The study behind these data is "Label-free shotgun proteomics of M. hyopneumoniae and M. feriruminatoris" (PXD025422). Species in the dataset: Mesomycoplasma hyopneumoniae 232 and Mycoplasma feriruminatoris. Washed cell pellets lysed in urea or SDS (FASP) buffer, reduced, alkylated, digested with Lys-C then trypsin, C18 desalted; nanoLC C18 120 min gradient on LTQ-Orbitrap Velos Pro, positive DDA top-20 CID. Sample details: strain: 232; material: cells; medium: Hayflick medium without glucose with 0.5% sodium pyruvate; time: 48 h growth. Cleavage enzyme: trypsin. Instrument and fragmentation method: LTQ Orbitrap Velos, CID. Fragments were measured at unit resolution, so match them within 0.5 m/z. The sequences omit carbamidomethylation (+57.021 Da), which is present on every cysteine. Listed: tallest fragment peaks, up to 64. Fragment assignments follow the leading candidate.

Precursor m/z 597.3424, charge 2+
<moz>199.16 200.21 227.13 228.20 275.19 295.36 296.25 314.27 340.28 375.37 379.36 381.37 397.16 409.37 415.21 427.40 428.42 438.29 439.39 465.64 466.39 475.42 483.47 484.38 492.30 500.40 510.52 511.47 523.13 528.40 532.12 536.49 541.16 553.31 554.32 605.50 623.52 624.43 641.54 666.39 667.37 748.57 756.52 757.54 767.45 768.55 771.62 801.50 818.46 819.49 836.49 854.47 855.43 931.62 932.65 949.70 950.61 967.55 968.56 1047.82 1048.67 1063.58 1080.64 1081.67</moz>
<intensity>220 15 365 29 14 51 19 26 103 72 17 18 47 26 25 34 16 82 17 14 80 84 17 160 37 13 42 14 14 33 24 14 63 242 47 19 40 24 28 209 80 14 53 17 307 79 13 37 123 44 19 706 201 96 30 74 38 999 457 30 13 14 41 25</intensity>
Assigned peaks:
ion	m/z
a2	199.16
b2	227.13
y2	275.19
b3	340.28
b4-H2O	409.37
b4	427.40
y3	438.29
y3 iso1	439.39
y8-H2O 2+	475.42
y8 2+	484.38
b5-H2O	510.52
b5-H2O iso1	511.47
b5	528.40
y4	553.31
y4 iso1	554.32
b6-H2O	623.52
b6	641.54
y5	666.39
y5 iso1	667.37
b7	756.52
b7 iso1	757.54
y6	767.45
y6 iso1	768.55
y7	854.47
y7 iso1	855.43
y8	967.55
y8 iso1	968.56
y9	1080.64
y9 iso1	1081.67
Peptide call: ILLSTIDYQK [confident, 99%]
Precursor error: -0.1 ppm | Neutral mass: 1192.670 Da